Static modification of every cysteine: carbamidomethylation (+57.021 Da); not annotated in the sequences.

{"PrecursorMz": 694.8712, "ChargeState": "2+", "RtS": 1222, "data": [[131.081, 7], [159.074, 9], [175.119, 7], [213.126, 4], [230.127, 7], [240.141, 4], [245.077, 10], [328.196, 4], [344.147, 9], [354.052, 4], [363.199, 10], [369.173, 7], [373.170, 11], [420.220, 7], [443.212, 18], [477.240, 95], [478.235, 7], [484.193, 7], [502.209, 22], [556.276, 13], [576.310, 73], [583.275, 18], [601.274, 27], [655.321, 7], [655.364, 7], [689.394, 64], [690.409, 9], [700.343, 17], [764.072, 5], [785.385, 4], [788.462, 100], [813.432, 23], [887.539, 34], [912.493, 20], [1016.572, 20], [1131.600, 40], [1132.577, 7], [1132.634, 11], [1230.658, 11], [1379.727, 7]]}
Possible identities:
1. SAVDEVVLVGGSTR [very high, 99%]
Monoisotopic mass: 1387.7307 Da
Precursor error: -2.1 ppm
Bond coverage: 11 of 13
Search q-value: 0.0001
Observed mass: 1387.728 Da
Order not fixed by the main ion series: S1-A2, S12-T13
Annotation: 131.081 [a2]; 159.074 [b2]; 175.119 [y1]; 245.077 [int(DE)]; 344.147 [int(VDE)]; 363.199 [y3]; 373.170 [b4]; 420.220 [y4]; 443.212 [int(VDEV)]; 477.240 [y5]; 502.209 [b5]; 576.310 [y6]; 583.275 [b6-H2O]; 601.274 [b6]; 689.394 [y7]; 700.343 [b7]; 788.462 [y8]; 813.432 [b8]; 887.539 [y9]; 912.493 [b9]; 1016.572 [y10]; 1131.600 [y11]; 1230.658 [y12]

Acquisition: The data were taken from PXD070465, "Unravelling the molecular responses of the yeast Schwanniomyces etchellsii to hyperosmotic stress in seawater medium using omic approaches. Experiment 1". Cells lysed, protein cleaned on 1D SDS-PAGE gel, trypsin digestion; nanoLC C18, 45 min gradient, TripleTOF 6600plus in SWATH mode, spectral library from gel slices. Sample details: organism: Schwanniomyces etchellsii; strain: CECT 11406; material: yeast cells. Digestion: trypsin. Recorded on TripleTOF 6600+.